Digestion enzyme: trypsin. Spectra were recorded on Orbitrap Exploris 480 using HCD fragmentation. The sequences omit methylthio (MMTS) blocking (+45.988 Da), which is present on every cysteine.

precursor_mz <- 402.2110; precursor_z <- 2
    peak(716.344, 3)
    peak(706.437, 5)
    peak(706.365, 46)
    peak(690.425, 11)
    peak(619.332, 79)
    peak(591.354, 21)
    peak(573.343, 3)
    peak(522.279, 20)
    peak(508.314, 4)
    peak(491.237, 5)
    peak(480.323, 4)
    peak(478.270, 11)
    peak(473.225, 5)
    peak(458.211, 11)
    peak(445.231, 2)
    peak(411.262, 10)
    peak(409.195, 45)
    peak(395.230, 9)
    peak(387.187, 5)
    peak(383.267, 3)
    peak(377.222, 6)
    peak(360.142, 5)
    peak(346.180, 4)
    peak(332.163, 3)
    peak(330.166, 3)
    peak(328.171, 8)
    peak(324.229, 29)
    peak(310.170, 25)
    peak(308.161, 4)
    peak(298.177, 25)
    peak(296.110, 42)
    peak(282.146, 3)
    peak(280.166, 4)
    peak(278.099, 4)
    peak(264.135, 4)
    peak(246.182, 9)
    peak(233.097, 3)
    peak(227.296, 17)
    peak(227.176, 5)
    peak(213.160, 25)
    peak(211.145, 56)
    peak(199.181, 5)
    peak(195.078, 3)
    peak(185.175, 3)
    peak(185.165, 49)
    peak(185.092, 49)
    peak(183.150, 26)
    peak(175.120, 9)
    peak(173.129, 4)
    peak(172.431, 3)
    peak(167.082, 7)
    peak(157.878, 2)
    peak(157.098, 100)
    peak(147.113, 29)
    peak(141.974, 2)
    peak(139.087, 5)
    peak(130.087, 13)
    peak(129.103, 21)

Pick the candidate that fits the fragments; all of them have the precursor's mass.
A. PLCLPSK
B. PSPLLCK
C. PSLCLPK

Chosen: B (PSPLLCK). Matched b and y ions by option: 5 for A, 11 for B and 6 for C.

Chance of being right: 99%
Fragment assignments:
  129.10 y1-18
  130.09 y1-17
  147.11 y1
  157.10 a2
  167.08 b2-18
  183.15 internal-PL-28
  185.09 b2
  199.18 internal-LL-28
  211.15 internal-PL
  227.18 internal-LL
  264.14 b3-18
  278.10 y2-18
  280.17 internal-SPL-18
  282.15 b3
  296.11 y2
  298.18 internal-SPL
  310.17 y5^2+
  324.23 internal-PLL
  377.22 b4-18
  395.23 b4
  409.20 y3
  411.26 internal-SPLL
  473.23 internal-PLLC
  508.31 b5
  522.28 y4
  619.33 y5
  706.37 y6